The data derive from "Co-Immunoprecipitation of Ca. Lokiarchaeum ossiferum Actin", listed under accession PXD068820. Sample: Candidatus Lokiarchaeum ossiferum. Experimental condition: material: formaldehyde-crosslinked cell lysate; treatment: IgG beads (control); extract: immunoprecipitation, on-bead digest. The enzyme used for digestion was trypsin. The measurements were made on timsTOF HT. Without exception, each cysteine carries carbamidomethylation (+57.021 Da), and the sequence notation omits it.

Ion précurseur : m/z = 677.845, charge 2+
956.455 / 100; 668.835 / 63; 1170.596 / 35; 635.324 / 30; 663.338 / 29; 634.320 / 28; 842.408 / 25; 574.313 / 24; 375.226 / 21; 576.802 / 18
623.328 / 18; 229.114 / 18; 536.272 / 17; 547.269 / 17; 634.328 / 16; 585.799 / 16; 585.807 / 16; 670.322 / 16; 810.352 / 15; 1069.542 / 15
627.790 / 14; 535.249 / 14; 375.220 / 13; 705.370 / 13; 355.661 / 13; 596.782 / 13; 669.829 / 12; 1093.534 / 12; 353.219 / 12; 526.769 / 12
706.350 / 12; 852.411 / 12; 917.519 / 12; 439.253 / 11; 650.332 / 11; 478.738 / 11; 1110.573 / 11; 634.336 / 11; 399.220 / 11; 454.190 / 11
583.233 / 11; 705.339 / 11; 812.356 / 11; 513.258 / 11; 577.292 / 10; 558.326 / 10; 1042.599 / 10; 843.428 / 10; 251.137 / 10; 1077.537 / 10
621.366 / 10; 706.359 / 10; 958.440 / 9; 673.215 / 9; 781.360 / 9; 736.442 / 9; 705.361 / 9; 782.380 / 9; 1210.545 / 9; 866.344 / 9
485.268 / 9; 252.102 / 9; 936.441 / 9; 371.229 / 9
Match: SPTIGGHMAQLDK
Confidence: 99%
Lower-ranked matches: nothing close
Formula: C57H95N17O19S; Calculated mass: 1353.6711 Da; Share of listed intensity explained: 47%; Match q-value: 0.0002; Protein: CoB--CoM heterodisulfide reductase iron-sulfur subunit A (NEF87_002030, A0ABY6HQG4); Location: 177-189; Measured neutral mass: 1353.675 Da
Peaks accounted for: 375.226 y3 +LDK, 574.313 y5 +AQ, 705.361 y6 +M, 842.408 y7 +H, 956.455 y9 +GG, 478.738 y9^2, 1069.542 y10 +I, 1170.596 y11 +T, 585.799 y11^2, 634.328 y12^2 +P, 399.220 b4, 513.258 b6 +GG, 650.332 b7 +H, 781.360 b8 +M, 852.411 b9 +A, 1093.534 b11 +QL, 547.269 b11^2, 485.268 y4-H2O, 526.769 y10-NH3^2, 576.802 y11-H2O^2, 577.292 y11-NH3^2, 371.229 a4, 668.835 parent-H2O^2